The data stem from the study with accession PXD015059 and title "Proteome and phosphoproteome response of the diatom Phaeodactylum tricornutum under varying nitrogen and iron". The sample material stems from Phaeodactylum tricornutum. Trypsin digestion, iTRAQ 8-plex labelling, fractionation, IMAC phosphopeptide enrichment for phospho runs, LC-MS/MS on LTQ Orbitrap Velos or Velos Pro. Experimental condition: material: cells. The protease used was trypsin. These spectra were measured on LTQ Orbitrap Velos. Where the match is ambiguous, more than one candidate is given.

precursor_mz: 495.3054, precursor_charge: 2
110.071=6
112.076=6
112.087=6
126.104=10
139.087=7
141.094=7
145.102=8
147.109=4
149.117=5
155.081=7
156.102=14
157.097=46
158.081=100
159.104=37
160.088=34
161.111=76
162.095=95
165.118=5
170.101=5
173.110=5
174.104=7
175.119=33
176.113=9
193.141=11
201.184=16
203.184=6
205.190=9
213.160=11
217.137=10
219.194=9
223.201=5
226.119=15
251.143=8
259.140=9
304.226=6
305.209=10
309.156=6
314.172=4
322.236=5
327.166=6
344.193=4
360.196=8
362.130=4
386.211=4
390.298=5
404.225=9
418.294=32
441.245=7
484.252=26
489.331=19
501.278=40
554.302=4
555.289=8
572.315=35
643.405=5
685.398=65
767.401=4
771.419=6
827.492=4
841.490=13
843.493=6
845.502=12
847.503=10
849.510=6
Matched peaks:
ion	m/z
imm. R-NH3	112.09
y1	175.12
int APG	226.12
y5++	251.14
y2-NH3	259.14
int PGAT	327.17
y4-H2O	386.21
a1	390.30
y4	404.23
b1	418.29
y5-NH3	484.25
b2	489.33
y5	501.28
y6-H2O	554.30
y6-NH3	555.29
y6	572.32
b4	643.41
Rank 1: [iTRAQ8plex]-LAPGATR
Conf.: 98%
Other possibilities: -
PTMs: an iTRAQ 8-plex tag on the N-terminus; Calculated mass: 988.5972 Da; Precursor mass error: -1.0 ppm; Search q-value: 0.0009; Source protein: Phosphoglycerate kinase (PTTT1_LOCUS21198, A0A8J9S5R0); Location: 8-14